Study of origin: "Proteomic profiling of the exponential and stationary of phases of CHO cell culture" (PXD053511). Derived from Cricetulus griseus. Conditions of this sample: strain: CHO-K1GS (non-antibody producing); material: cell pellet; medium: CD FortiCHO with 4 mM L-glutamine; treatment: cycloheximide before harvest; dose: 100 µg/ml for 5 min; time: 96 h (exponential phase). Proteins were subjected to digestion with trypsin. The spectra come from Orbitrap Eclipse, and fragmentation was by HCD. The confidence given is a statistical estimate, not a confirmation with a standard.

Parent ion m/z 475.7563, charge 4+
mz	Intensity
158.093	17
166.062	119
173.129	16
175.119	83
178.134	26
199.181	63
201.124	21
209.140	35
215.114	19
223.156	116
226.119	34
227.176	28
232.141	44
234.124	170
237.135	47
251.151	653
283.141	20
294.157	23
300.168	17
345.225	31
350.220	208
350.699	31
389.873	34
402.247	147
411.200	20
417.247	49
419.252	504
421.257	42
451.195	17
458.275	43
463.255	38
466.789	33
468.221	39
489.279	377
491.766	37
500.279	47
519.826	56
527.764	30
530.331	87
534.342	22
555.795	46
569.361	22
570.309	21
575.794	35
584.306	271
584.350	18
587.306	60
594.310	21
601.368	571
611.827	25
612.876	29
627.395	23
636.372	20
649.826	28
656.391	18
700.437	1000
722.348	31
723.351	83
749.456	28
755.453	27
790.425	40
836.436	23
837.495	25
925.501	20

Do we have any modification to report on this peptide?
No reportable modification.

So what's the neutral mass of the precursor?
Taking the proton mass 1.00728 off the m/z and then multiplying by 4 gives 1898.996 Da.

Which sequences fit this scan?
IHQHALPQGQGMLSGIGR - confident

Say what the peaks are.
251.151	b2
489.279	y5
584.306	b11++
402.247	y4
223.156	a2
175.119	y1
587.306	b5
555.795	b10++
232.141	y2
790.425	y8
468.221	int(PQGQG)
463.255	b8++
491.766	b9++
575.794	b11-NH3++
389.873	b11+++
350.699	b6++
345.225	y3
649.826	b12++
294.157	b5++
411.200	int(PQGQ)
925.501	b8
283.141	int(PQG)
215.114	y2-NH3
584.350	y6-H2O
158.093	y1-NH3
Probable second peptide in the scan: LHVAILER, 2+, precursor 475.79. Ions: b3 350.220, y3 417.247, b4 421.257, y4 530.331, b5 534.342, y5 601.368, y6 700.437, y7 837.495